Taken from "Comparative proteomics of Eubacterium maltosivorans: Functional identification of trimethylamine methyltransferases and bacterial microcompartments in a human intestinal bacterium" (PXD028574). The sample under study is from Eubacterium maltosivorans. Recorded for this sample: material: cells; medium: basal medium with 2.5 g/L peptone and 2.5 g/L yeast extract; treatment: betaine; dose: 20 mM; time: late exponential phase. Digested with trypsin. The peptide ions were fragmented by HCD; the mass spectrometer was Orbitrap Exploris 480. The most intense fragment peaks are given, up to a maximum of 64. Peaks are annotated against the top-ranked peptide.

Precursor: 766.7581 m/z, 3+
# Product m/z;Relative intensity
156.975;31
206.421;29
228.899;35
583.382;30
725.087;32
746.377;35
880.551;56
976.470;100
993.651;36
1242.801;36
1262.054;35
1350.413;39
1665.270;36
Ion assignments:
y6 746.38
y8 +TE 976.47
b5 583.38
b8 +PSI 880.55
Sequences that fit:
* LLKLDPSIIDTLTENNLTER, 90%
Modified residues: none; Cleavages seen: 4 of 19; Organism: Eubacterium maltosivorans; Neutral mass: 2297.252 Da